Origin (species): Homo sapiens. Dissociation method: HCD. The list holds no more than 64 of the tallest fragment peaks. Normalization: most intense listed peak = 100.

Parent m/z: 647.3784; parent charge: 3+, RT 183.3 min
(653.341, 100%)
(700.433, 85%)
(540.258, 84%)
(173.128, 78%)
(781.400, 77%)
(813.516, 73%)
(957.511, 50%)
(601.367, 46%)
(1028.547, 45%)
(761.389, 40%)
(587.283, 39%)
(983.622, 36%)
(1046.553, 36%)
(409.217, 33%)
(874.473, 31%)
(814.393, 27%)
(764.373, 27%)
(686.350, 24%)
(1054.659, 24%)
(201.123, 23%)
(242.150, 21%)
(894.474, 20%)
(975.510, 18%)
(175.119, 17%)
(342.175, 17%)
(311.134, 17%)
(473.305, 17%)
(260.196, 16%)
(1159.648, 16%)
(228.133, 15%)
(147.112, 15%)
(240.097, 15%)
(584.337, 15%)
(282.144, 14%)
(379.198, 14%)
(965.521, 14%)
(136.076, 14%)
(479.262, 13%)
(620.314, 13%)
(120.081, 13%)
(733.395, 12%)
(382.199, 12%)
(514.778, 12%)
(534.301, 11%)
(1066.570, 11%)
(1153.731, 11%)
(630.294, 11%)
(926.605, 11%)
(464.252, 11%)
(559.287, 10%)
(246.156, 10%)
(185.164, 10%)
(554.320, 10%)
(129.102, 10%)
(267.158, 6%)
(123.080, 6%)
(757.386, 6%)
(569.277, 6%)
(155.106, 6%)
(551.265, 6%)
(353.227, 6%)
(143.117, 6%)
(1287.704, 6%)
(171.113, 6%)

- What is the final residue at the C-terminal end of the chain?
  The residue is lysine (K).

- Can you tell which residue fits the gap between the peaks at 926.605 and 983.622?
  Gap of 57.017 observed, consistent with residue mass 57.021 for glycine (G).

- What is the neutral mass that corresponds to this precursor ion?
  Result 1939.113 Da; calc: (m/z − 1.00728) × 3.

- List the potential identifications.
  SLPTTMGVVAGILVQNVLK
Confidence in the match: 0.99
Lower-ranked matches: none

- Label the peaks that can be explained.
  y1-H2O+ at 129.102 | y1+ at 147.112 | a2+ at 173.128 | b2+ at 201.123 | internal VAG at 228.133 | internal AGI at 242.150 | y2+ at 260.196 | internal VQN at 342.175 | y4+ at 473.305 | y5-NH3+ at 584.337 | internal PTTMGV at 587.283 | y5+ at 601.367 | y6+ at 700.433 | y7+ at 813.516 | y8+ at 926.605 | b10+ at 957.511 | y9+ at 983.622 | y10+ at 1054.659 | y11+ at 1153.731

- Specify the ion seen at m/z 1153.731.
  Ion y11+ is the peak at m/z 1153.731: the last 11 residues (VAGILVQNVLK), charge 1+.

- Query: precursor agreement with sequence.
  Theory gives m/z 647.3798; the error is then -2.2 ppm.

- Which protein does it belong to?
  Ubiquitin-like modifier-activating enzyme 5 (UBA5, Q9GZZ9), residues 253 to 271.

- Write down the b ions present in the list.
  b2 and b10.